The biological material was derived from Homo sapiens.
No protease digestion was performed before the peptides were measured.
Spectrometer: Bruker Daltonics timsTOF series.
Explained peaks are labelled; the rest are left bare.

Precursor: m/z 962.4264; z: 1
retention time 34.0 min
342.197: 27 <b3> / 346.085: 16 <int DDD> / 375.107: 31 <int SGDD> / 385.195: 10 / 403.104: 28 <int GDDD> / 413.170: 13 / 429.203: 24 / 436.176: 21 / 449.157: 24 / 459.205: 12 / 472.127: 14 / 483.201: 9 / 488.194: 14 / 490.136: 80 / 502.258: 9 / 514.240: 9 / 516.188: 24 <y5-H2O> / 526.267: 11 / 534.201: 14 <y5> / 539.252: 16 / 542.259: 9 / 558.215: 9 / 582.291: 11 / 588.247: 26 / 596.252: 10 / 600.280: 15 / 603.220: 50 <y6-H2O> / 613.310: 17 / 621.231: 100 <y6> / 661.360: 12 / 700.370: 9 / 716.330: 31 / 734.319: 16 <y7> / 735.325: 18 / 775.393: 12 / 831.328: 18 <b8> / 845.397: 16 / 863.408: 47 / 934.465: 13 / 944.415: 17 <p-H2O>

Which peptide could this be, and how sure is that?
- DLISGDDDL (prob. 99%)

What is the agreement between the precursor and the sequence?
Error in ppm: -5.1 (calculated m/z 962.4313).

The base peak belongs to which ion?
For m/z 621.231, the assignment is y6: the last 6 residues (SGDDDL), charge 1+.

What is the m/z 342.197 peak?
Ion b3 is the peak at m/z 342.197: the first 3 residues (DLI), charge 1+.